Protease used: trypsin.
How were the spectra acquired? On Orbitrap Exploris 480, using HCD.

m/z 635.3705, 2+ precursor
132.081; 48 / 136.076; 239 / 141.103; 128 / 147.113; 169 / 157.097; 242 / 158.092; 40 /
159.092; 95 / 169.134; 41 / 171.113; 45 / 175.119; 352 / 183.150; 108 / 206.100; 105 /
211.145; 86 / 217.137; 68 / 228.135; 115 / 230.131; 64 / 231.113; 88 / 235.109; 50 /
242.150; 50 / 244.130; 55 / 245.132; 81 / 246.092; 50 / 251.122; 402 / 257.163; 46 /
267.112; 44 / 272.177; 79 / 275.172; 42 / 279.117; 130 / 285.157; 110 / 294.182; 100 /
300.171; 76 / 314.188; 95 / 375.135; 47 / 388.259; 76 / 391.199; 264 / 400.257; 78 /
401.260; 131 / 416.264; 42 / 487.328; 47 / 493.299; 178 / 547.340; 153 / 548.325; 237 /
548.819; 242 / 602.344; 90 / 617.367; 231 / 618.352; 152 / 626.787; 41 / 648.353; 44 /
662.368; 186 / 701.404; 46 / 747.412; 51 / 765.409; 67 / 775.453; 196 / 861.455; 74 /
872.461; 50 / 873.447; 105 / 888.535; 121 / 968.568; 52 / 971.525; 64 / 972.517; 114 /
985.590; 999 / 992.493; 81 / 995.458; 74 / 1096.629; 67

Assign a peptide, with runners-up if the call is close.
- GVQPLLDMLKR	99%

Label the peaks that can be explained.
985.590	y8
175.119	y1
548.819	y9-NH3++
157.097	b2
775.453	y6
662.368	y5
493.299	y8++
547.340	y4
888.535	y7
228.135	internal VQ
285.157	b3
183.150	internal PL-CO
211.145	internal PL
245.132	internal ML
217.137	internal ML-CO
1096.629	y9-NH3
968.568	y8-NH3
257.163	a3
158.092	y1-NH3
Probable second peptide in the scan: MFMNMEVLQK/2 at m/z 635.80, with y1 147.113, y2 275.172, b2 279.117, y3 388.259, y4 487.328, y6 747.412, y7 861.455, y8 992.493